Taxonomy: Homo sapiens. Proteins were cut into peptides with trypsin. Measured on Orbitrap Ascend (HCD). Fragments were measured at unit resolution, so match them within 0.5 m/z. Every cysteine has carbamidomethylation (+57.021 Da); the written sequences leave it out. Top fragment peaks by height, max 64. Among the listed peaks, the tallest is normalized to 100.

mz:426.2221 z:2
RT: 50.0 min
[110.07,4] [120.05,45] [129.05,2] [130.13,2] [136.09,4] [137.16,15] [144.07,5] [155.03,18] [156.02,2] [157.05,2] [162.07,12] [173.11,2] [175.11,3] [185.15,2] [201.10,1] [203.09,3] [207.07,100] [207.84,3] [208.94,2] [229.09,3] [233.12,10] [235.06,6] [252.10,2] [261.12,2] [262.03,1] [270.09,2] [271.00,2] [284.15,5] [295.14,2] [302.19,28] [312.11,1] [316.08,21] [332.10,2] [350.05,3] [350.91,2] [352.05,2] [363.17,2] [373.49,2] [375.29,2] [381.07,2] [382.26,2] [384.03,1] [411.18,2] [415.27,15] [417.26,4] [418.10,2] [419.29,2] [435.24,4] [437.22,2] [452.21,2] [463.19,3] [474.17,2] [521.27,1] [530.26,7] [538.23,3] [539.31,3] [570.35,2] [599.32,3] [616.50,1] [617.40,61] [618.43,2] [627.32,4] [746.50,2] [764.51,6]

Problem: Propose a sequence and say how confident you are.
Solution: SFSDLFK[+8.0142]
Confidence: 0.99

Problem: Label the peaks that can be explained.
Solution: immonium F = 120.05, y1-H2O = 137.16, y1 = 155.03, a2 = 207.07, b2 = 235.06, y2-H2O = 284.15, y2 = 302.19, y3 = 415.27, parent-H2O^2 = 417.26, b4-H2O = 419.29, y4 = 530.26, y5-H2O = 599.32, y5 = 617.40, y5+i = 618.43, y6 = 764.51

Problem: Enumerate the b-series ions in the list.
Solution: b2.

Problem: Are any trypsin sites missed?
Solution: Missed sites: 0.

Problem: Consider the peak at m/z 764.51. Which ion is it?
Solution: For m/z 764.51, the assignment is y6: the last 6 residues (FSDLFK), charge 1+.